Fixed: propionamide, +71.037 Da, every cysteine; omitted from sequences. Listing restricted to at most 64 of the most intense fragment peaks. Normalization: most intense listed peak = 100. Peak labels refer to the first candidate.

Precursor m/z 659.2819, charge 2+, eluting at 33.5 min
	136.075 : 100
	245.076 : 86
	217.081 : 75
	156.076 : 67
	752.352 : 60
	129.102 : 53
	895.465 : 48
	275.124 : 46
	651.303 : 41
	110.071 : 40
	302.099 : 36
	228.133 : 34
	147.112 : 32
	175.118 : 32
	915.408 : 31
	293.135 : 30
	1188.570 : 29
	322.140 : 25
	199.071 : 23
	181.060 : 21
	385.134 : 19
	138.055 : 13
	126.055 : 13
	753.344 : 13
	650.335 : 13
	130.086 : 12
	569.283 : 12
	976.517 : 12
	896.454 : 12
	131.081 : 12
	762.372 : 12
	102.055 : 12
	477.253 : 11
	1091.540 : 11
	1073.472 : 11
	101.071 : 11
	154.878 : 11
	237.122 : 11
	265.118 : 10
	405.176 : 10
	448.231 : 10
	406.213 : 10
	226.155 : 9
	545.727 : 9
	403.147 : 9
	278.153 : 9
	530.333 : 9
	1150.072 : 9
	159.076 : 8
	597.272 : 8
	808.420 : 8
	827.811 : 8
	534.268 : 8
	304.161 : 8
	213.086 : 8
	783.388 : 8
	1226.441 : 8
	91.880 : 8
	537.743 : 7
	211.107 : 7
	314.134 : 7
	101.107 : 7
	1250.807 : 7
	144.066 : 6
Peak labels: 156.076 [y1]; 293.135 [y2]; 406.213 [y3]; 477.253 [y4]; 651.303 [y5]; 752.352 [y6]; 915.408 [y7]; 1073.472 [y9]; 245.076 [b2]; 302.099 [b3]; 403.147 [b4]; 275.124 [y2-H2O]; 385.134 [b4-H2O]; 217.081 [a2]; 131.081 [GT-CO internal]; 159.076 [GT internal]; 237.122 [TY-CO internal]; 265.118 [TY internal]; 322.140 [GTY internal]; 102.055 [Imm-E]; 110.071 [Imm-H]; 136.075 [Imm-Y]
Assignment: DEGTYTCALHH (99%)
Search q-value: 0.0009
Species: Homo sapiens
Neutral mass: 1316.549 Da

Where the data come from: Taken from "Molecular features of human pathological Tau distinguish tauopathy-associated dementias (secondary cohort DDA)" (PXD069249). The sample material stems from Homo sapiens. The peptides result from digestion with trypsin. Instrument and fragmentation method: Q Exactive HF, HCD.